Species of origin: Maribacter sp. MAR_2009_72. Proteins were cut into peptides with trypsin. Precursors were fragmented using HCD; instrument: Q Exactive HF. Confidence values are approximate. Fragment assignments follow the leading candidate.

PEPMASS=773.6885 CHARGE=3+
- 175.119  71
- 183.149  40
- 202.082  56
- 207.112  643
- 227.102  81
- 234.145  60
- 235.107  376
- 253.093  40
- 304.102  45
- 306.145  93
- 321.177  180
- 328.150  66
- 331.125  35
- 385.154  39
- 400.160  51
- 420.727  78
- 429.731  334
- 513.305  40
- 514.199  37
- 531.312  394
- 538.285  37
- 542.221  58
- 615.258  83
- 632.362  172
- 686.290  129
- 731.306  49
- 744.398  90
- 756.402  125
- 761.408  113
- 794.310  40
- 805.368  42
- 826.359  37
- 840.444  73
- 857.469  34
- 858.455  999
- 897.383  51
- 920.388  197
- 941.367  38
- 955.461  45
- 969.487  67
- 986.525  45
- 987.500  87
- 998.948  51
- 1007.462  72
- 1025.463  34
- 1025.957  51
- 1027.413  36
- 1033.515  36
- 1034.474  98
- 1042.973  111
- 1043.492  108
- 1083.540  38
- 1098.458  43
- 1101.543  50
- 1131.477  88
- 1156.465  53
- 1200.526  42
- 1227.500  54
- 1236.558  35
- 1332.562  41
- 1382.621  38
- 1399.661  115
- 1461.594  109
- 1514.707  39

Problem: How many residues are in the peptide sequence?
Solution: 21 residues in total.

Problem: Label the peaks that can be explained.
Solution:
- 234.145: y2
- 321.177: y3
- 531.312: y5
- 632.362: y6
- 761.408: y7
- 858.455: y8
- 429.731: y8++
- 987.500: y9
- 1101.543: y10
- 1399.661: y13
- 1514.707: y14
- 1007.462: y18++
- 1042.973: y19++
- 235.107: b2
- 306.145: b3
- 805.368: b7
- 920.388: b8
- 1131.477: b10
- 1332.562: b12
- 1461.594: b13
- 731.306: b13++
- 513.305: y5-H2O
- 840.444: y8-H2O
- 420.727: y8-H2O++
- 969.487: y9-H2O
- 1083.540: y10-H2O
- 998.948: y18-NH3++
- 207.112: a2
- 202.082: int. NS
- 227.102: int. EP
- 253.093: int. HD
- 328.150: int. PET
- 331.125: int. SNE
- 400.160: int. FHD
- 538.285: int. PETPI
- 542.221: int. PNSNE

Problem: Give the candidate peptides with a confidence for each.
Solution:
  AYASQFHDPNSNEPETPISSK (firm, 99%)

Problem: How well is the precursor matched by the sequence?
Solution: Expected m/z 773.6890; deviation -0.6 ppm.

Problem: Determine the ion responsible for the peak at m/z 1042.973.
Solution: The ion y19++ accounts for m/z 1042.973: the last 19 residues (ASQFHDPNSNEPETPISSK), charge 2+.

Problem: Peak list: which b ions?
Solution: b2, b3, b7, b8, b10, b12 and b13.

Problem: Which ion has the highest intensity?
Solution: Peak m/z 858.455 -> y8: the last 8 residues (PETPISSK), charge 1+.